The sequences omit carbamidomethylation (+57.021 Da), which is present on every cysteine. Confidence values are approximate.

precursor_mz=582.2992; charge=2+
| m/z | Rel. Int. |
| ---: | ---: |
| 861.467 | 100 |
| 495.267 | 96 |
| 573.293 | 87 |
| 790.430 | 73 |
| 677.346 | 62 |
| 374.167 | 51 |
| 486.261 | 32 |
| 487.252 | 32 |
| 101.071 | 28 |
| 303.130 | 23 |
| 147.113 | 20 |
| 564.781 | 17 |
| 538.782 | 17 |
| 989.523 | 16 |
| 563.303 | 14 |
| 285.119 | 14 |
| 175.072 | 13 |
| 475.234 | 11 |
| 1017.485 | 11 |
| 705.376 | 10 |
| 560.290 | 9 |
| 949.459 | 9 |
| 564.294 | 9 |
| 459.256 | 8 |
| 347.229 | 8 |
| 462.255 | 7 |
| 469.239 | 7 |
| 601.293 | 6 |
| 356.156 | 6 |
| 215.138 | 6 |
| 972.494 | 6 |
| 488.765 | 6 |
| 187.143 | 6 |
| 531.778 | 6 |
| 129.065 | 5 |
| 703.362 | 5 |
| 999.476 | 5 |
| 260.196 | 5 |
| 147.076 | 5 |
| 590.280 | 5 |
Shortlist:
  SSQALNTDSLK [99%]
PTMs: none | Formula: C47H82N14O20 | Calculated monoisotopic mass: 1162.5830 Da | Matched intensity: 88% | Bond coverage: 10 of 10 | Residues the ladder does not order: none
Labelled peaks:
imm. Q	101.071
a2	147.076
y1	147.113
b2	175.072
y2	260.196
b3-H2O	285.119
b3	303.130
y3	347.229
b4-H2O	356.156
b4	374.167
a5	459.256
y4	462.255
b5-H2O	469.239
y9-H2O++	486.261
b5	487.252
y9++	495.267
y10++	538.782
y5	563.303
precursor-H2O++	573.293
b6	601.293
y6	677.346
y7	790.430
y8	861.467
y9-NH3	972.494
y9	989.523
b10-H2O	999.476
b10	1017.485

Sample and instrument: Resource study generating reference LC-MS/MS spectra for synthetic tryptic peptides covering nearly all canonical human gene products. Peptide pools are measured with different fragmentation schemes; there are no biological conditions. Sample details: run type: standard. For these spectra the fragmentation method was HCD. The peptides are synthetic standards.